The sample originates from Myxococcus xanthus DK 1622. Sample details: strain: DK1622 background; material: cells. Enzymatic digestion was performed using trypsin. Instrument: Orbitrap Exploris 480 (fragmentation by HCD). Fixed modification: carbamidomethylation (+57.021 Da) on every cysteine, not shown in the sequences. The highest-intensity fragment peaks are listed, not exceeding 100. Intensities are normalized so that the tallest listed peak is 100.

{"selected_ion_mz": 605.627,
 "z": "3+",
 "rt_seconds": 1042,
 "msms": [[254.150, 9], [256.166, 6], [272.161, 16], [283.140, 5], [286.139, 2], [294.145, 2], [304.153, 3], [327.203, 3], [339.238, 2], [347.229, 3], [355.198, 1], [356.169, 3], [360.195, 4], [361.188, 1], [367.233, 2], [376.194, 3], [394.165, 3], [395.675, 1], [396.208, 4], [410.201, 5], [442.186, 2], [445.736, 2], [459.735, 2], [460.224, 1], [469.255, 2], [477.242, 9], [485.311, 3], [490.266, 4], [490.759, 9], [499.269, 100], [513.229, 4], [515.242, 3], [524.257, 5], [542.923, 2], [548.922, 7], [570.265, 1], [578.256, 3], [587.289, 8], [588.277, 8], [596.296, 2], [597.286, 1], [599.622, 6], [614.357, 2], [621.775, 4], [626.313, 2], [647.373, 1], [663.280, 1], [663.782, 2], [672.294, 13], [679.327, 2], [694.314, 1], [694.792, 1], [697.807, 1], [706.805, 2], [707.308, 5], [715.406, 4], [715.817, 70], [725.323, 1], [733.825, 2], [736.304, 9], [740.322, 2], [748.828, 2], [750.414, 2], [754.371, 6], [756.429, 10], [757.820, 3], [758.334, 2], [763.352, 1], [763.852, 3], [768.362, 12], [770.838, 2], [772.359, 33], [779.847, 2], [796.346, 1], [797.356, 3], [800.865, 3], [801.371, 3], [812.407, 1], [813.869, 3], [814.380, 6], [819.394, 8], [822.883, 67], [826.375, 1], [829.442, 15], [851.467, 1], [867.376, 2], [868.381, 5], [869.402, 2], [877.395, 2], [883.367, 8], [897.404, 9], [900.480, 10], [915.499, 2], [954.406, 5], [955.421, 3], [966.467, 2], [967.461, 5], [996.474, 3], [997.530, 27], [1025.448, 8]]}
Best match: not identified